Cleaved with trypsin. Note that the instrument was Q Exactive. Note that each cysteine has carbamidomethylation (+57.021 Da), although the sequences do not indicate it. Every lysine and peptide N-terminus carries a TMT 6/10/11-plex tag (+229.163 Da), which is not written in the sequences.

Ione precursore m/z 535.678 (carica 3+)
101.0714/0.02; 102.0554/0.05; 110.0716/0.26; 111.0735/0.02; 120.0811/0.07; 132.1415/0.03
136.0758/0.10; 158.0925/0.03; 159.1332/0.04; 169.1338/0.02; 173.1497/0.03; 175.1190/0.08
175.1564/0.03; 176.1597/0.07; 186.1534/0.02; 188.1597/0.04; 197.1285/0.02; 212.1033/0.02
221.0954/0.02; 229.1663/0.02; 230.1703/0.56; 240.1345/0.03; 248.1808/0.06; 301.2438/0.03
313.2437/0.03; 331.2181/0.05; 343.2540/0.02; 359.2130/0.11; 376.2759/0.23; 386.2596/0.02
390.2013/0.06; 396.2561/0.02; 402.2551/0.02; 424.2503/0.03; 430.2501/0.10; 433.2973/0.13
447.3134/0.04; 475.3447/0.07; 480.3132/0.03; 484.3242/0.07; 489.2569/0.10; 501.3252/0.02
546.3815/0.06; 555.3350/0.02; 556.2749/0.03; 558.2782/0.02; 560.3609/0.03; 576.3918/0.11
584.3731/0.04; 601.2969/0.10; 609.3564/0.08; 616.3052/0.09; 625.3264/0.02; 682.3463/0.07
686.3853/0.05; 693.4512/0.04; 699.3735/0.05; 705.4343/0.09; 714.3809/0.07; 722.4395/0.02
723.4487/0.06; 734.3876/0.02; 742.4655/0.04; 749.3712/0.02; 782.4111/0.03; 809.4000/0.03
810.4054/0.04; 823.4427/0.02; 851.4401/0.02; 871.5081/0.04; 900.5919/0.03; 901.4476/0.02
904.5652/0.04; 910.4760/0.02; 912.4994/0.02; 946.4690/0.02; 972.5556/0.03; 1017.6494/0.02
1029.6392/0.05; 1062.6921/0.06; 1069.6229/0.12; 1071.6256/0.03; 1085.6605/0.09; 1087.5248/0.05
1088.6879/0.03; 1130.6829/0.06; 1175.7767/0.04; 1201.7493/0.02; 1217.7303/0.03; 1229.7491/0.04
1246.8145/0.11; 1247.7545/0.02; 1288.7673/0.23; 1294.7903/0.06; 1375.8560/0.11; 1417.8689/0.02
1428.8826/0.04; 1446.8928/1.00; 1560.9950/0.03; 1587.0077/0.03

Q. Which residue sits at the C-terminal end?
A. K, lysine.

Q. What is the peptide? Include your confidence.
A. {"EAIKETVK": "99%"}

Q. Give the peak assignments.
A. 376.28 is y1 | 475.34 is y2 | 576.39 is y3 | 705.43 is y4 | 1062.69 is y5 | 1175.78 is y6 | 1246.81 is y7 | 359.21 is b1 | 430.25 is b2 | 900.59 is b4 | 1029.64 is b5 | 1130.68 is b6 | 1229.75 is b7 | 331.22 is a1 | 402.26 is a2 | 1201.75 is a7 | 102.06 is imm(E) | 230.17 is tag ion

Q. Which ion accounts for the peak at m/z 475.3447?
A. The identity of the m/z 475.3447 peak is y2: the last 2 residues (VK), charge 1+.